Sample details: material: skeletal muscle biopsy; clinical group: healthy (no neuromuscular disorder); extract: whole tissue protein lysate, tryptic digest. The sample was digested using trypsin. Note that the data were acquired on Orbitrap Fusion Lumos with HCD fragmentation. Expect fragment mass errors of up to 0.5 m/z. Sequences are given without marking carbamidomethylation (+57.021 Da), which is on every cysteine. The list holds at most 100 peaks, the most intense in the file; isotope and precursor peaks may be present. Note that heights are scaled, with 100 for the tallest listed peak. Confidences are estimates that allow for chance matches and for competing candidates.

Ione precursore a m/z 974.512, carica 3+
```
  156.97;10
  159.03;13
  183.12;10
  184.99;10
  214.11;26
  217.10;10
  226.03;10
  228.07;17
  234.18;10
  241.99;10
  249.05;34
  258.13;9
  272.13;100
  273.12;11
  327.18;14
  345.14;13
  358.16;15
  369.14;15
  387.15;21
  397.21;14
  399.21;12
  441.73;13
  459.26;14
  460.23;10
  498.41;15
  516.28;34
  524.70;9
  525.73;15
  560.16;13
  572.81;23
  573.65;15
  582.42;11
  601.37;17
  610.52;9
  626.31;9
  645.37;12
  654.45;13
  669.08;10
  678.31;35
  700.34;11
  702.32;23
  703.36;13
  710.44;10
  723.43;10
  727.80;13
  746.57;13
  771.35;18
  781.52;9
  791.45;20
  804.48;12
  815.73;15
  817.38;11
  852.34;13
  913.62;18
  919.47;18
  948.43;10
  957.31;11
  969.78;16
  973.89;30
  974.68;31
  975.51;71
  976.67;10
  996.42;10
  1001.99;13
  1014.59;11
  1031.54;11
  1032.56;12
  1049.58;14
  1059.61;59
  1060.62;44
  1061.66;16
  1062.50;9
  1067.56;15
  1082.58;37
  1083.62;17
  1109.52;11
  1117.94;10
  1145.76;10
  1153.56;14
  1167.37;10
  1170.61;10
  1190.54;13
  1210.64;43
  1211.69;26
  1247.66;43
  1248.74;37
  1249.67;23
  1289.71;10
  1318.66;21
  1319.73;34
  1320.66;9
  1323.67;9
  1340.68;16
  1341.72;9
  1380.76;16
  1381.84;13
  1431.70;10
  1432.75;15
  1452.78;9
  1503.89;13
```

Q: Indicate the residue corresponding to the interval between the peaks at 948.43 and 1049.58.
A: The two peaks differ by 101.15; this matches threonine (T), residue mass 101.05.

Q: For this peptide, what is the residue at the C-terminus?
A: K, that is, lysine.

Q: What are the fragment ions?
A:
| m/z | ion |
|---|---|
| 217.10 | y2-NH3 |
| 234.18 | y2 |
| 249.05 | b2 |
| 397.21 | y3 |
| 459.26 | b4 |
| 601.37 | y5 |
| 702.32 | y6 |
| 703.36 | y6 isotope |
| 710.44 | b14++ |
| 817.38 | b8-H2O |
| 948.43 | b9 |
| 1031.54 | b10-H2O |
| 1049.58 | b10 |
| 1059.61 | y9 |
| 1060.62 | y9 isotope |
| 1190.54 | y10 |
| 1247.66 | y11 |
| 1248.74 | y11 isotope |
| 1318.66 | y12 |
| 1431.70 | y13 |

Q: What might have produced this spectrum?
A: TM(ox)PLTSTSLTIGSLALAGMPFLTGFYSK (very strong, 99%)

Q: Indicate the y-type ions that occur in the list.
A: y2, y3, y5, y6, y9, y10, y11, y12 and y13.